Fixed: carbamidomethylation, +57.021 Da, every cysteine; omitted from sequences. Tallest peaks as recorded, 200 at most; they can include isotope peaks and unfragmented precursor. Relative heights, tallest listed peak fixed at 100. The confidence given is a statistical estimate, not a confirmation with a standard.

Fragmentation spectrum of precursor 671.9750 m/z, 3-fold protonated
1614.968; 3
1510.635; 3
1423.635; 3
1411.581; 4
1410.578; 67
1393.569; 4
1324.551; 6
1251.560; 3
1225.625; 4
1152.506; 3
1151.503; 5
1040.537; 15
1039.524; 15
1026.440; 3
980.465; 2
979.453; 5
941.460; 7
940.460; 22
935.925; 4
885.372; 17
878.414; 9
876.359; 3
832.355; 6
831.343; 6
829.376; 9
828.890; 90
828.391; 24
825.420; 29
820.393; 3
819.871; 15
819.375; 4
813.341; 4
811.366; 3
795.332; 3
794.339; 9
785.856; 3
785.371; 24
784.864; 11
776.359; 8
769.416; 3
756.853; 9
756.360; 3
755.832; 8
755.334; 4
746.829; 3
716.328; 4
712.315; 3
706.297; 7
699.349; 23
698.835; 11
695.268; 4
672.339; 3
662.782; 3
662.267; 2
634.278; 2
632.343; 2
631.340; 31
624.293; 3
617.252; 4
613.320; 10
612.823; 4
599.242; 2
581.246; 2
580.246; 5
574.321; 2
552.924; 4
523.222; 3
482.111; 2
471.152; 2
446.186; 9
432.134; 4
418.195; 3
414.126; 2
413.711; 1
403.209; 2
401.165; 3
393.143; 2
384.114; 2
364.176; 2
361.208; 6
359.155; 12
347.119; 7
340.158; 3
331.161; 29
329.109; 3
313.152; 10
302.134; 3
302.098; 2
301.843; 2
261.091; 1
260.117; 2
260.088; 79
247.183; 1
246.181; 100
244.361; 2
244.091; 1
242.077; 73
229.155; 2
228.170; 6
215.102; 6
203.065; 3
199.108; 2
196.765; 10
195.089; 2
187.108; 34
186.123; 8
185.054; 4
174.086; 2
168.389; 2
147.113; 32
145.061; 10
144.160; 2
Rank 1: GSDVSGDGDGKVN(deam)GHGGGVDVK
Match confidence: 0.99
Modifications: deamidation on N13
Calculated mass: 2012.9035 Da
Backbone bonds with an ion: 15 of 21
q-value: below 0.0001
From protein: BTB domain-containing protein (SMACR_07310, A0A8S8ZHR1)
Species: Sordaria macrospora
Order not shown by the fragments: G1-S2, G8-D9, G10-K11, G14-H15, G17-V19
Explained peaks: 145.061 b2, 147.113 y1, 185.054 int SD-H2O, 186.123 int GK, 187.108 int VS, 195.089 int GH, 203.065 int SD, 215.102 int DV, 228.170 y2-H2O, 229.155 y2-NH3, 242.077 b3-H2O, 246.181 y2, 247.183 y2 isotope, 260.088 b3, 261.091 b3 isotope, 302.134 int SDV, 331.161 a4, 359.155 b4, 361.208 y3, 418.195 a5, 446.186 b5, 574.321 y6, 612.823 y13^2+, 613.320 y7-H2O, 631.340 y7, 632.343 y7 isotope, 698.835 y15^2+, 756.360 y16^2+, 776.359 y17-NH3^2+, 784.864 y17^2+, 819.375 y18-H2O^2+, 819.871 y18-NH3^2+, 825.420 y9, 828.391 y18^2+, 876.359 b20-NH3^2+, 940.460 y10, 941.460 y10 isotope, 1039.524 y11

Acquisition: Taxonomy: Sordaria macrospora. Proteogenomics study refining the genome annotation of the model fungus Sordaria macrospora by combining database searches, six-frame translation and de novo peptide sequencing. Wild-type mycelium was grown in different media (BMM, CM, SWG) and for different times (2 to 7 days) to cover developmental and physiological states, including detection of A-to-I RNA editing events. Proteins were proteolysed with trypsin.